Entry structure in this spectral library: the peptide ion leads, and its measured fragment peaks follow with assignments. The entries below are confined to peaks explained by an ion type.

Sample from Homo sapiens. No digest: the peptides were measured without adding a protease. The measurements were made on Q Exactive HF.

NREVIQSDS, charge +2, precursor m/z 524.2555
[84.045] 11 "immonium E-H2O",
[86.097] 36 "immonium L/I",
[101.072] 22 "immonium Q",
[106.050] 19 "y1+",
[198.088] 4 "int QS-H2O",
[203.067] 44 "y2-H2O+",
[216.099] 5 "int QS",
[221.077] 17 "y2+",
[242.150] 9 "int IQ",
[250.135] 2 "b4++",
[254.125] 3 "b2-NH3+",
[271.151] 4 "b2+",
[290.099] 21 "y3-H2O+",
[306.676] 5 "b5++",
[308.110] 6 "y3+",
[313.115] 7 "int QSD-H2O",
[331.125] 6 "int QSD",
[383.169] 3 "b3-NH3+",
[400.194] 9 "b3+",
[418.157] 9 "y4-H2O+",
[471.266] 12 "a4+",
[482.236] 4 "b4-NH3+",
[499.263] 69 "b4+",
[584.353] 31 "a5+",
[595.322] 3 "b5-NH3+",
[612.348] 100 "b5+",
[712.411] 15 "a6+",
[740.406] 67 "b6+",
[799.442] 11 "a7+",
[809.422] 5 "b7-H2O+",
[827.443] 11 "b7+",
[925.441] 3 "b8-NH3+",
[942.470] 10 "b8+"
Chance of being right: 99%